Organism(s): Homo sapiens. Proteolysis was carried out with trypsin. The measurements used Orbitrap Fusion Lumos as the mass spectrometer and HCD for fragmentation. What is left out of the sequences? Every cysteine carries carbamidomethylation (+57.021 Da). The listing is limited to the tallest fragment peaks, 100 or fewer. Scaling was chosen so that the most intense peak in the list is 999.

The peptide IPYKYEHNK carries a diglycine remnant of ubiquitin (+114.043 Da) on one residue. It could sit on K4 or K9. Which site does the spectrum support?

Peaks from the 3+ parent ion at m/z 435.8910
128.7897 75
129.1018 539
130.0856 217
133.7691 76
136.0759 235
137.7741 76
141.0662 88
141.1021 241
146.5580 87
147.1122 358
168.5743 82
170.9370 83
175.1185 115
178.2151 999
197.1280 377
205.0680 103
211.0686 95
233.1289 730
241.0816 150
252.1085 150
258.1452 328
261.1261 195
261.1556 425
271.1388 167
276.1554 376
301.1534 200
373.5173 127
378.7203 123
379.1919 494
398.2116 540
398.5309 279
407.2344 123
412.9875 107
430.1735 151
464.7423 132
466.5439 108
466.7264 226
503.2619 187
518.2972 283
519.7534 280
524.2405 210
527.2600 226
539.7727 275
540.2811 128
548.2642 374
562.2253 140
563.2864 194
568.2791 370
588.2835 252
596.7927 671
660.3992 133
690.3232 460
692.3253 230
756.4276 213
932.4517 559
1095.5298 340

The ions y1 at 147.1122, y3 at 398.2116 and y5 at 690.3232 fit K4 and not K9. Answer: K4 (IPYK[+114.0429]YEHNK).

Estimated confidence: 99%
Ion assignments: 129.1018 is y1-18, 130.0856 is y1-17, 136.0759 is imm(Y), 147.1122 is y1, 261.1556 is y2, 398.2116 is y3, 430.1735 is internal YEH, 466.7264 is y6(2+), 503.2619 is internal PYK[+114.0429], 527.2600 is y4, 548.2642 is y7(2+), 588.2835 is y8-17(2+), 596.7927 is y8(2+), 690.3232 is y5, 932.4517 is y6, 1095.5298 is y7